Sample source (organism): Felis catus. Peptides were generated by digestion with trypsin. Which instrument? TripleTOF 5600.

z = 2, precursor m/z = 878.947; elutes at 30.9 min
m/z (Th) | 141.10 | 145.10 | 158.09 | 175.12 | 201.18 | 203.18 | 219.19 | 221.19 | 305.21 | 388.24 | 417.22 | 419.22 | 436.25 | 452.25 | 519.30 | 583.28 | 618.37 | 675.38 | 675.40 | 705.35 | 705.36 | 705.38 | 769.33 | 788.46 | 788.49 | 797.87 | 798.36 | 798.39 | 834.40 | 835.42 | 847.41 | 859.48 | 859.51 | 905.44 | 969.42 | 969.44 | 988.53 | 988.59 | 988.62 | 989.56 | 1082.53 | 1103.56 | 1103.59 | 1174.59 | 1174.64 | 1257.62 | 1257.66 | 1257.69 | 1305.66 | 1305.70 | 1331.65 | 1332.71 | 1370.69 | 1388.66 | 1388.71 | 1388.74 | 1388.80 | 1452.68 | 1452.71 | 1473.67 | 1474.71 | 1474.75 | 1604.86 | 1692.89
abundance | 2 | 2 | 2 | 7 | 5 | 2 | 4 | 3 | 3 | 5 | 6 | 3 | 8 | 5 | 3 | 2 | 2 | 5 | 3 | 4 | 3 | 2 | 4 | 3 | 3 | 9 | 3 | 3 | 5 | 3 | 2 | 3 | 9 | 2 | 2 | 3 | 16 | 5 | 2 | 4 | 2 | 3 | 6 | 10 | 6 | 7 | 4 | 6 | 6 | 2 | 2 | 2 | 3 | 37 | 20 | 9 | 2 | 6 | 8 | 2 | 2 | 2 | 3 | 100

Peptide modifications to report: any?
Yes. Mods: an iTRAQ 8-plex tag on the N-terminus and oxidation on M1.

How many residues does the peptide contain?
The peptide has 14 residues.

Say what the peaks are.
y1 = 175.12; y6 = 618.37; y7 = 675.38; y8 = 788.46; y9 = 859.51; y10 = 988.53; y11 = 1103.56; y12 = 1174.59; y13 = 1305.66; b1 = 452.25; b2 = 583.28; b6 = 969.44; b7 = 1082.53; y1-NH3 = 158.09; whole tag = 305.21

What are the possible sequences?
  [iTRAQ8plex]-M[Oxidation]MADEALGSGLVSR [good]
  [iTRAQ8plex]-MM[Oxidation]ADEALGSGLVSR [speculative]
The site of the modification is ambiguous.